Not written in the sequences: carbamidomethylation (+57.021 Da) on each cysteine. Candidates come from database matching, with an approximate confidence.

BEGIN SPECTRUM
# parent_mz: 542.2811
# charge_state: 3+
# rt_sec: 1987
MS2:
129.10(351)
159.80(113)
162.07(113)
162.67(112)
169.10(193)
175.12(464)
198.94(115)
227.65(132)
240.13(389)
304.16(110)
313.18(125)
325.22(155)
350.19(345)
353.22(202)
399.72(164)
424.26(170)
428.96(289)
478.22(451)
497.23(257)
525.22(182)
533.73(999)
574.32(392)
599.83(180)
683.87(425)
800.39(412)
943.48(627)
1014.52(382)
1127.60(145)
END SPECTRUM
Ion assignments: y9 (943.48) | y14++ (683.87) | y5 (574.32) | int. PAA (240.13) | y10 (1014.52) | y1-H2O (129.10) | int. PAAL (353.22) | y12++ (599.83) | int. PAALA (424.26) | y11 (1127.60)
Potential peptides:
* GSNPAALAGPNTPSDKK [fairly confident]
Modified residues: none
Error: -0.1 ppm
Backbone bonds with an ion: 6 of 16
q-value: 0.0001
Observed mass: 1623.821 Da

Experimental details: Sample species: Bacillus atrophaeus ATCC 9372. Conditions of this sample: strain: ATCC 9372; material: spores; extract: SDS-PAGE single band, trypsin digest. Peptides were produced with trypsin as the protease. The spectra were recorded on Q Exactive HF.